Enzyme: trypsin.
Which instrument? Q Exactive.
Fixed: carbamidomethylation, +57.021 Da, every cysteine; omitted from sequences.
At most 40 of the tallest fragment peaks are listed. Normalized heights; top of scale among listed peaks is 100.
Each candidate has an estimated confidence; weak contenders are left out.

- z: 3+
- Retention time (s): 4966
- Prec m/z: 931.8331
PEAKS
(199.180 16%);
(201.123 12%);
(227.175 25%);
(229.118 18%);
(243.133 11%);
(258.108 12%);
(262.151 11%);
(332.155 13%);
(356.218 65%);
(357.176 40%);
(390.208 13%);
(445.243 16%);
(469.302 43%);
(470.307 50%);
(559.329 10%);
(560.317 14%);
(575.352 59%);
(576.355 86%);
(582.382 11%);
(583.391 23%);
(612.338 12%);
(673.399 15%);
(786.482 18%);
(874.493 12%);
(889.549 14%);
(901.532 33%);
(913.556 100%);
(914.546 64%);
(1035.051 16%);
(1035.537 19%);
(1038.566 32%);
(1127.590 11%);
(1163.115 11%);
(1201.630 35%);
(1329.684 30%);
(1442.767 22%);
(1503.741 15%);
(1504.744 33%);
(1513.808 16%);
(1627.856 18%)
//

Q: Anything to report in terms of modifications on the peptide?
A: Modifications to report: none.

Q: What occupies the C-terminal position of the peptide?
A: It is arginine (R).

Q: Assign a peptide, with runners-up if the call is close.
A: VEQIAAIAQELNALQYHDILAVNTR (confidence 99%)

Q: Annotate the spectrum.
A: a2 201.12; b2 229.12; b3 357.18; y3 390.21; y5 560.32; b6 612.34; y6 673.40; y7 786.48; y18(2+) 1035.05; b10-18 1035.54; y9 1038.57; y10 1201.63; y11 1329.68; y12 1442.77; y13 1513.81; y14 1627.86

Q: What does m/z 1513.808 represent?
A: The peak at m/z 1513.808 is assigned to y13, which represents the last 13 residues (ALQYHDILAVNTR), charge 1+.